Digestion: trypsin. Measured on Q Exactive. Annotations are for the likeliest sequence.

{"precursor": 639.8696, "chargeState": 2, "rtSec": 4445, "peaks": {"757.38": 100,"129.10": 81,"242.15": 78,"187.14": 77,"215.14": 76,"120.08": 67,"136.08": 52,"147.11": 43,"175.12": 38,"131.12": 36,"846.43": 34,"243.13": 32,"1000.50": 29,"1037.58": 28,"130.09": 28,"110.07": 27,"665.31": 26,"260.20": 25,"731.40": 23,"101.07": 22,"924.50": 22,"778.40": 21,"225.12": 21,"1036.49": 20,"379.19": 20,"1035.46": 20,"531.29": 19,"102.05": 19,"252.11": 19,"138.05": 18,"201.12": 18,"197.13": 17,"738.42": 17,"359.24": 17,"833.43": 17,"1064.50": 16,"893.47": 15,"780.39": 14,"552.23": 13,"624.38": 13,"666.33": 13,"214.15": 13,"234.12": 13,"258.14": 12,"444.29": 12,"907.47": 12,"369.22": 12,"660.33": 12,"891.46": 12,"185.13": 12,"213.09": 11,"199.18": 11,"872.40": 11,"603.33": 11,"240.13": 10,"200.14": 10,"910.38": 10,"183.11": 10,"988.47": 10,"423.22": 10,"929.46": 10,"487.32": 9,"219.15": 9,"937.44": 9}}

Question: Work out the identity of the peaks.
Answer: 101.07 is Imm-Q | 110.07 is Imm-H | 129.10 is y1-18 | 130.09 is y1-17 | 147.11 is y1 | 214.15 is a2 | 225.12 is b2-17 | 242.15 is b2 | 260.20 is y2 | 487.32 is y4 | 552.23 is internal WNHN | 624.38 is y5 | 738.42 is y6 | 907.47 is y7-17 | 924.50 is y7 | 1037.58 is y8

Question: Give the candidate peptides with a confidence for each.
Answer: IQIWNHNILK (prob. 99%)

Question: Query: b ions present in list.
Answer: b2.